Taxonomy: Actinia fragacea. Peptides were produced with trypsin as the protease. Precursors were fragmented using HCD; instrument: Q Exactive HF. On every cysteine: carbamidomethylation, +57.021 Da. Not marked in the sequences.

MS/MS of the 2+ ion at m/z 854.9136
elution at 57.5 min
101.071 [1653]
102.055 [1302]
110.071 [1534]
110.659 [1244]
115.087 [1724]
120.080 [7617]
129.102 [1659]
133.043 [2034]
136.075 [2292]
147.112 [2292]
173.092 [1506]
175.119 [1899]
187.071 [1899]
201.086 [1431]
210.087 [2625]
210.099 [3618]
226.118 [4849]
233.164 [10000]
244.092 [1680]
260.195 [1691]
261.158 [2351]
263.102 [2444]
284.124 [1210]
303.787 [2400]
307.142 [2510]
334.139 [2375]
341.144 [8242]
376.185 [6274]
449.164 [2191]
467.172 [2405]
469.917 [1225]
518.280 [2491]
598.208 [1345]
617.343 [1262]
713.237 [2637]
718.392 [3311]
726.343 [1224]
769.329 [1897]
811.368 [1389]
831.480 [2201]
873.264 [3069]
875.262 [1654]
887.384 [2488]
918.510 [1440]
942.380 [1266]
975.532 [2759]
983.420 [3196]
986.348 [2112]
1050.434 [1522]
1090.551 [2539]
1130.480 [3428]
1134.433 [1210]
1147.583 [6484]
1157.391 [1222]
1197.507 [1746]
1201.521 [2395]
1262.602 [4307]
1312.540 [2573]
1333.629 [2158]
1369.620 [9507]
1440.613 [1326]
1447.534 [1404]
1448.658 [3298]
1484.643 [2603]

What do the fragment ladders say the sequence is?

The precursor at m/z 854.9136 with charge 2+ has a neutral mass of 1707.813 Da.

y fragments, read from the C-terminus, starting with one water and one proton (19.018):
y1 147.112: +128.094 = K
y2 260.195: +113.083 = L/I
y4 518.280: +258.085 = tentatively E + E
y5 617.343: +99.063 = V
y6 718.392: +101.049 = T
y7 831.480: +113.088 = L/I
y8 918.510: +87.030 = S
y9 975.532: +57.022 = G
y10 1090.551: +115.019 = tentatively D
y11 1147.583: +57.032 = G
y12 1262.602: +115.019 = D
y13 1333.629: +71.027 = A
y14 1448.658: +115.029 = D
From the last y ion up to MH+: 260.16 = a gap (could be F + L/I, in either order)

Take a proton (1.007) as the start and read the b series from the N-terminus:
b2 261.158: +260.151 = a gap (could be F + L/I, in either order)
b3 376.185: +115.027 = D

These steps get as far as [gap 260.151]DADG[gap 115.019]GSLTV[gap 258.085]LK, leaving the gaps open. Mass does not tell L from I, so L stands for either.

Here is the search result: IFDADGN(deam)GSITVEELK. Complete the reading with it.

IF weighs 260.152, for the gap of 260.151.
N(deam) weighs 115.027, for the gap of 115.019.
EE weighs 258.085, for the gap of 258.085.
Total: 1707.820 Da calculated, 1707.813 Da from the precursor.

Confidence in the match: almost certain
Assignments:
147.11 y1
260.20 y2
518.28 y4
617.34 y5
718.39 y6
831.48 y7
918.51 y8
975.53 y9
1090.55 y10
1147.58 y11
1262.60 y12
1333.63 y13
1448.66 y14
261.16 b2
376.19 b3
129.10 y1-18
233.16 a2
244.09 internal ADG
334.14 internal FDA
449.16 internal FDAD
102.06 Imm-E
120.08 Imm-F